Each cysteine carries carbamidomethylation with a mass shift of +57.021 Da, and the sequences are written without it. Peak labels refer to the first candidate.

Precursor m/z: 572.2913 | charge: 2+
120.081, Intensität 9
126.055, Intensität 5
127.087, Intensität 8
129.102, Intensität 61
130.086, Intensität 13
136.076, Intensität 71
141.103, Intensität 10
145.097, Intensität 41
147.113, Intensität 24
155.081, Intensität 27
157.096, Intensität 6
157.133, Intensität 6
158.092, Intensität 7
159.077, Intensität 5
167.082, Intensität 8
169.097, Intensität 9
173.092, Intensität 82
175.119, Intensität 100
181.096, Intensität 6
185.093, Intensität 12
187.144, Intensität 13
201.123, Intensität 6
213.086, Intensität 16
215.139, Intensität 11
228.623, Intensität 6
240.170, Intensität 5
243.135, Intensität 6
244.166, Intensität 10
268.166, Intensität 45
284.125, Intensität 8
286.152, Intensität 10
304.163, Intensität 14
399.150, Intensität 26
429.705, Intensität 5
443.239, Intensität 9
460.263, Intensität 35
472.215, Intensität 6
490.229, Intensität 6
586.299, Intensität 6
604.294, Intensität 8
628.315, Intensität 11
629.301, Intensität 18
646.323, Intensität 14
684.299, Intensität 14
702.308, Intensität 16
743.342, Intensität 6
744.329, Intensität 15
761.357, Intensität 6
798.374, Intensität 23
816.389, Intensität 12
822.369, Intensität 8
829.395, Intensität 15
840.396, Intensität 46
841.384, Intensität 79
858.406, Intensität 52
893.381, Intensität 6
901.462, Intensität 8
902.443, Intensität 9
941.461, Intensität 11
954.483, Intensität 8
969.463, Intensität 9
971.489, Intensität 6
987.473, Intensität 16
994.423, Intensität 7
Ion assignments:
  145.10 a2
  155.08 b2-H2O
  158.09 y1-NH3
  173.09 b2
  175.12 y1
  185.09 int PD-CO
  187.14 int TL-CO
  213.09 int PD
  215.14 int TL
  268.17 b3-H2O
  284.13 int PDA
  286.15 y2-H2O
  304.16 y2
  399.15 int PDAD
  429.71 y7²⁺
  443.24 y3-NH3
  460.26 y3
  472.22 int ADRE
  628.32 y5-H2O
  629.30 y5-NH3
  646.32 y5
  684.30 int PDADRE
  743.34 y6-H2O
  744.33 y6-NH3
  761.36 y6
  840.40 y7-H2O
  841.38 y7-NH3
  858.41 y7
  969.46 b9
  971.49 y8
ID: ATLPDADRER
Posterior probability: 99%
Precursor mass error: +0.0 ppm | Explained intensity: 63% | Cleavages seen: 7 of 9 | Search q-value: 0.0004 | Protein match: Alpha-actinin-4 (ACTN4, Q90734) | Organism: Gallus gallus | Measured neutral mass: 1142.568 Da | Order not fixed by the main ion series: A1-T2, A6-D7

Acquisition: Material from Gallus gallus was analysed. The study asks how gut bacteria of laying hens use myo-inositol, using anaerobic enrichment cultures from ileal and caecal digesta of three hens grown in minimal medium without myo-inositol, with unlabelled myo-inositol or with 13C-labelled myo-inositol. Cultures were sampled over a 36 h time course for metaproteomics with protein stable-isotope probing and 13C-NMR metabolomics. Sample details: material: enrichment culture cell pellet from caecal digesta; treatment: 13C-labelled myo-inositol, 1 mM; dose: 1 mM; time: 8 hour incubation; medium: anaerobic minimal medium, 39 °C. The protease here was trypsin. MS instrument: Q Exactive HF | fragmentation: HCD.